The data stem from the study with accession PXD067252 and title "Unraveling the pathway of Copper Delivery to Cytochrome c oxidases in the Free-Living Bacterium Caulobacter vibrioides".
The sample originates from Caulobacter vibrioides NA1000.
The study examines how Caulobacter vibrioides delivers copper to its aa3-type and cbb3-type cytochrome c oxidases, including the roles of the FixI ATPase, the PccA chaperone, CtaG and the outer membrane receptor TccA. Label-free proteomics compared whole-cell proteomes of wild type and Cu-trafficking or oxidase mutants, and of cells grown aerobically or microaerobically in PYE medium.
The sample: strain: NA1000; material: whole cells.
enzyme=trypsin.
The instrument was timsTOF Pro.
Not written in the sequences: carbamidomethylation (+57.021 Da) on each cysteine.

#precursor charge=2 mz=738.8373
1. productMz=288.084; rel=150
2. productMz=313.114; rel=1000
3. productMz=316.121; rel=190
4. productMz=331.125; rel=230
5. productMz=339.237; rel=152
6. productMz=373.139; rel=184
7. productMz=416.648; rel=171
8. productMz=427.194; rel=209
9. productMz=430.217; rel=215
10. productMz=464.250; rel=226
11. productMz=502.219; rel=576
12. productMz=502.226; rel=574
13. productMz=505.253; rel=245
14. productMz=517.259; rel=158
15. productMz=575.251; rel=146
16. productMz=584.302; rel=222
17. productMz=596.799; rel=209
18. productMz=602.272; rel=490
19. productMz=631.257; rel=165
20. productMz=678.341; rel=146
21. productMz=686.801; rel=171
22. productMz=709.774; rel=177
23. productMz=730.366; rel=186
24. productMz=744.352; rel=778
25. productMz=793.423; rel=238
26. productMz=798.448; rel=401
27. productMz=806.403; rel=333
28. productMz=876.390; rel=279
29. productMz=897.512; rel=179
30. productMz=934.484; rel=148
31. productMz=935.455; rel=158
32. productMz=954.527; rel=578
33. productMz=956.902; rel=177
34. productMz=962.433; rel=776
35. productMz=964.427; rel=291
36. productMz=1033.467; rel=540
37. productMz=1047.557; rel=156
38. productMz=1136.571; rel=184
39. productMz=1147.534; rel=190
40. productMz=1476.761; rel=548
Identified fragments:
m/z 502.226: y4
m/z 631.257: y5
m/z 744.352: y6
m/z 962.433: y8
m/z 1033.467: y9
m/z 331.125: b3
m/z 602.272: b6
m/z 313.114: b3-H2O
Rank 1: NTDLASMLEPDDR
Confidence in the match: almost certain
Modifications: none
Chemical formula: C59H97N17O25S
Theoretical neutral mass: 1475.6562 Da
Precursor mass error: +2.6 ppm
Intensity explained: 37%
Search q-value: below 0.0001
Source protein: DNA (cytosine-5-)-methyltransferase (CCNA_03741, A0A0H3CFS9)
Position in protein: 218-230
Observed mass: 1475.660 Da